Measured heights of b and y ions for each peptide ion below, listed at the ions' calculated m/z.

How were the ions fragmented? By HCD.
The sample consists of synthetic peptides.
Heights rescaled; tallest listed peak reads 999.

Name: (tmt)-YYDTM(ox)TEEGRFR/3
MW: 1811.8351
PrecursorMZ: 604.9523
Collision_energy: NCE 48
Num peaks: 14
175.119 619 y1
268.159 349 y4++
322.187 333 y2
332.680 206 y5++
393.234 824 b1
397.201 270 y6++
447.725 79 y7++
535.310 79 y4
556.297 444 b2
664.353 63 y5
671.324 999 b3
772.371 174 b4
793.395 48 y6
894.443 32 y7

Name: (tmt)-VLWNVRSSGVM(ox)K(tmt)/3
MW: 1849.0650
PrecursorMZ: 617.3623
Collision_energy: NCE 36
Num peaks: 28
262.159 50 y2++
311.693 30 y3++
329.239 999 b1
340.204 10 y4++
376.276 509 y1
383.720 20 y5++
442.323 789 b2
499.311 430 b6++
523.311 240 y2
542.827 70 b7++
554.821 30 y8++
586.343 200 b8++
611.842 50 y9++
614.854 110 b9++
622.380 40 y3
628.402 380 b3
664.388 120 b10++
679.401 100 y4
704.882 100 y10++
737.906 60 b11++
742.445 759 b4
761.424 190 y11++
766.433 80 y5
841.513 270 b5
853.465 140 y6
997.614 10 b6
1228.700 20 b9
1327.768 40 b10

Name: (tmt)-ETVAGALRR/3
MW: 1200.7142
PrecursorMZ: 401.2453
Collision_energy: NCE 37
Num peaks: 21
175.119 629 y1
222.656 30 y3++
258.174 40 y4++
286.685 50 y5++
322.204 70 y6++
331.220 130 y2
359.213 360 b1
371.738 50 y7++
422.262 190 y8++
444.304 20 y3
460.260 999 b2
514.309 50 b8++
559.329 410 b3
572.363 120 y5
630.366 90 b4
643.400 180 y6
687.387 220 b5
742.468 40 y7
758.425 80 b6
843.516 50 y8
871.509 30 b7

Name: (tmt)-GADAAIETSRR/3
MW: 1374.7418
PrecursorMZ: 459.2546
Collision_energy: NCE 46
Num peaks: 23
166.114 10 y2++
175.119 589 y1
209.630 10 y3++
260.154 150 y4++
287.192 40 b1
324.675 40 y5++
331.220 20 y2
358.229 110 b2
381.217 50 y6++
416.735 40 y7++
418.252 20 y3
452.254 180 y8++
473.256 999 b3
509.767 20 y9++
519.300 80 y4
544.293 799 b4
545.286 210 y10++
601.322 50 b10++
615.330 629 b5
648.342 70 y5
728.414 70 b6
761.426 20 y6
857.457 20 b7

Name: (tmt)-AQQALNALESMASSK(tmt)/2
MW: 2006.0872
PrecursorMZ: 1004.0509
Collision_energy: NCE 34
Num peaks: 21
301.207 130 b1
376.276 999 y1
429.266 110 b2
463.308 90 y2
550.340 110 y3
557.324 140 b3
621.377 90 y4
628.362 130 b4
741.446 90 b5
752.417 30 y5
839.449 110 y6
855.489 100 b6
926.526 80 b7
968.492 70 y7
1039.610 40 b8
1081.576 50 y8
1152.613 40 y9
1168.652 40 b9
1266.656 40 y10
1379.740 20 y11
1450.777 10 y12

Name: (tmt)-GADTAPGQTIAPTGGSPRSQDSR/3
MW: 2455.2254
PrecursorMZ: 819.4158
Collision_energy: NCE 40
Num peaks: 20
175.119 110 y1
262.151 999 y2
287.192 40 b1
358.229 40 b2
473.256 360 b3
574.303 260 b4
592.269 50 y5
622.803 50 y12++
645.341 739 b5
658.321 50 y13++
799.415 80 b7
906.453 90 y18++
927.473 140 b8
992.496 90 y20++
1028.521 140 b9
1098.048 170 b21++
1141.564 50 b22++
1212.642 40 b11
1244.598 70 y12
1315.635 40 y13

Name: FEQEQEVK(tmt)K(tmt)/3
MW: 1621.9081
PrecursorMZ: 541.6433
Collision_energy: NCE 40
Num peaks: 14
277.118 380 b2
367.270 889 y2++
376.276 819 y1
405.177 140 b3
416.805 869 y3++
481.326 899 y4++
534.219 30 b4
545.355 999 y5++
609.877 839 y6++
673.906 410 y7++
733.534 110 y2
738.427 100 y8++
832.602 80 y3
961.645 60 y4

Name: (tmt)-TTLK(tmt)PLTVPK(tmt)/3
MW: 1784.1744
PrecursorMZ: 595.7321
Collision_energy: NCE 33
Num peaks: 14
376.276 210 y1
432.266 100 b2
451.807 929 b4++
473.328 999 y2
545.350 130 b3
556.876 390 b6++
572.397 120 y3
607.400 609 b7++
620.923 170 y7++
656.934 659 b8++
673.445 210 y4
727.989 200 y9++
883.581 420 y6
902.608 80 b4